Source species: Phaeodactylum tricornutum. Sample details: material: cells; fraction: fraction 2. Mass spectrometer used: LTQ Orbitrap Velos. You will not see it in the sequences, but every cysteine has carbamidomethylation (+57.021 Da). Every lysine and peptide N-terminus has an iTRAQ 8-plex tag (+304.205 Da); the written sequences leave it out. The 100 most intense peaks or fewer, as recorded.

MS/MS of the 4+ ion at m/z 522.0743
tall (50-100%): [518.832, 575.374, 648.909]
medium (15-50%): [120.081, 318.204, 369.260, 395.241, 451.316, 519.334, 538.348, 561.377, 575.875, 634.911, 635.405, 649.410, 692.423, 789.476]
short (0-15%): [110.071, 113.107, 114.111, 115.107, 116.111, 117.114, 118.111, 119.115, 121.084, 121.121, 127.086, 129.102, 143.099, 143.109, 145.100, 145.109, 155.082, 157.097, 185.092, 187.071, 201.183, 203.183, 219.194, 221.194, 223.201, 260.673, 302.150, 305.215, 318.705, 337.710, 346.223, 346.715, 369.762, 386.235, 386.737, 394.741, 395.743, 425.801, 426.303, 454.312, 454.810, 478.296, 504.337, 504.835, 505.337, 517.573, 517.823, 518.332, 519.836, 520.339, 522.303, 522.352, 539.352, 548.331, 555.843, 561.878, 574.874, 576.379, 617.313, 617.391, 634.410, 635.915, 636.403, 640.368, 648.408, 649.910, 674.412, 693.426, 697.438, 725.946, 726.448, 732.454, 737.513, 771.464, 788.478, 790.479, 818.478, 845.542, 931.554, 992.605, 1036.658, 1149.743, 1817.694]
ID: KIGELFPGPSK (prob. 99%)
Calculated monoisotopic mass: 2084.2762 Da; Precursor error: -3.9 ppm; Intensity explained: 77%; Cleavages seen: 10 of 10; Precursor neutral mass: 2084.268 Da; Stretches of unproven order: none
Fragment ions: 113.107 (reporter ion) | 114.111 (reporter ion) | 115.107 (reporter ion) | 116.111 (reporter ion) | 117.114 (reporter ion) | 118.111 (reporter ion) | 119.115 (reporter ion) | 121.121 (reporter ion) | 127.086 (internal PG-CO) | 155.082 (internal PG) | 157.097 (internal PS-CO) | 185.092 (internal PS) | 187.071 (internal GE) | 260.673 (y(2)-H2O++) | 302.150 (internal FPG) | 305.215 (intact tag) | 318.204 (y(3)++) | 318.705 (y(3)++ M+1) | 337.710 (y(4)-H2O++) | 346.715 (y(4)++) | 369.260 (b(1)++) | 369.762 (b(1)++ M+1) | 386.235 (y(5)-H2O++) | 386.737 (y(5)-H2O++ M+1) | 395.241 (y(5)++) | 395.743 (y(5)++ M+1) | 425.801 (b(2)++) | 426.303 (b(2)++ M+1) | 451.316 (y(1)) | 454.312 (b(3)++) | 454.810 (b(3)++ M+1) | 517.573 (precursor-H2O++++) | 517.823 (precursor-NH3++++) | 518.832 (b(4)++) | 519.334 (b(4)++ M+1) | 519.836 (b(4)++ M+2) | 520.339 (y(2)-H2O) | 538.348 (y(2)) | 539.352 (y(2) M+1) | 575.374 (b(5)++) | 575.875 (b(5)++ M+1) | 576.379 (b(5)++ M+2) | 617.391 (y(3)-H2O) | 635.405 (y(3)) | 636.403 (y(3) M+1) | 648.909 (b(6)++) | 649.410 (b(6)++ M+1) | 649.910 (b(6)++ M+2) | 674.412 (y(4)-H2O) | 692.423 (y(4)) | 693.426 (y(4) M+1) | 697.438 (b(7)++) | 725.946 (b(8)++) | 726.448 (b(8)++ M+1) | 737.513 (b(1)) | 771.464 (y(5)-H2O) | 789.476 (y(5)) | 790.479 (y(5) M+1) | 1036.658 (b(4)) | 1149.743 (b(5))